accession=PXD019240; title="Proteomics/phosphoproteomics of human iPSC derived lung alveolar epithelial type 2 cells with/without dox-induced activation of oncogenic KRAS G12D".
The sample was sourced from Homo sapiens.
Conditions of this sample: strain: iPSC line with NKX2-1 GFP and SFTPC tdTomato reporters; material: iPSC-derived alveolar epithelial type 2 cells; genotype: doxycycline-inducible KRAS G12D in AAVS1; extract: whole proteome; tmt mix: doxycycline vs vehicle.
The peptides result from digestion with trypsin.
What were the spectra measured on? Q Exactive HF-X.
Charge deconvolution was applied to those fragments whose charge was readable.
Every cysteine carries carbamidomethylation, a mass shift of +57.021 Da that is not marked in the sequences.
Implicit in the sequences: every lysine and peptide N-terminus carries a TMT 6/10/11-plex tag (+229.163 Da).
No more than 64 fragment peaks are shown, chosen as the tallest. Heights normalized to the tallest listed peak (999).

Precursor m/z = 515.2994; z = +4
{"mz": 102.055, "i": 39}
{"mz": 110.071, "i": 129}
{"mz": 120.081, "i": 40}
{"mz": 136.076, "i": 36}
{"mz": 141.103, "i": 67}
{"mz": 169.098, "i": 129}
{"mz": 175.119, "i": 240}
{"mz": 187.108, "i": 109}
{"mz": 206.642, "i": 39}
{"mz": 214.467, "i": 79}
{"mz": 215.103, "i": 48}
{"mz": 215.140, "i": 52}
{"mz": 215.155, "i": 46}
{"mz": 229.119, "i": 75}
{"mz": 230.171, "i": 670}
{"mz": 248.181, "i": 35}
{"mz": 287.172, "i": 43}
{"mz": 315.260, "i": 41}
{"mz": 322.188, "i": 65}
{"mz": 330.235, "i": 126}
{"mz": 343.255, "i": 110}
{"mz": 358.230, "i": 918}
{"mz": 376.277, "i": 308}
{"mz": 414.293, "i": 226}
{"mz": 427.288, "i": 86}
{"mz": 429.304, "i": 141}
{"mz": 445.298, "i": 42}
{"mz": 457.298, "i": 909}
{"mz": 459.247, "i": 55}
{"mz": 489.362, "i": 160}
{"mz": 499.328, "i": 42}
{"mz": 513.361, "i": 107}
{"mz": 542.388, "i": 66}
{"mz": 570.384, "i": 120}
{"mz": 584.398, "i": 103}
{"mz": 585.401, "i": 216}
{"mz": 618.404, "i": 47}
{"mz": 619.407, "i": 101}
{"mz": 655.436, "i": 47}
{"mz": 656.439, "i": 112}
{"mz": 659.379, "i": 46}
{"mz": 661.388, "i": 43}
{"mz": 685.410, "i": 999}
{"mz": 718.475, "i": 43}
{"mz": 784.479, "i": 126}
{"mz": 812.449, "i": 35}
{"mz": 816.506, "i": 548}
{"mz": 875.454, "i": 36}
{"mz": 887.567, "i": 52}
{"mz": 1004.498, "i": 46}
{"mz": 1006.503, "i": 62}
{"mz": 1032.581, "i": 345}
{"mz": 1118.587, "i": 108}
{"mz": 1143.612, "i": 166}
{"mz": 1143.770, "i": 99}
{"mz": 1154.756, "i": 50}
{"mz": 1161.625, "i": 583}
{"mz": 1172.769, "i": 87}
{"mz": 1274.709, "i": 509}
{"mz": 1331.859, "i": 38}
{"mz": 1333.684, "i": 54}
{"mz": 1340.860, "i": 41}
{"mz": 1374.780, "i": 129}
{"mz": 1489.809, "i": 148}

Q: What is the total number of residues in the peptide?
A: Length: 13 residues.

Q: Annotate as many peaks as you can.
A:
y1+ +R 175.12
y2+ +F 322.19
y3+ +H 459.25
y4+ +K 816.51
y6+ +TD 1032.58
y7+ +E 1161.63
y8+ +L 1274.71
b1+ +Q 358.23
b2+ +V 457.30
b3+ +I 570.38
b4+ +D 685.41
b5+ +V 784.48
y7-H2O+ 1143.61
a1+ 330.24
a2+ 429.30
a3+ 542.39
int DV-CO 187.11
int DV 215.10
int ID 229.12
immonium E 102.06
immonium H 110.07
immonium F 120.08
cleaved tag 230.17

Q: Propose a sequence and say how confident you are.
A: QVIDVLETDKHFR
Confidence in the match: confident, 99%
Next best: none close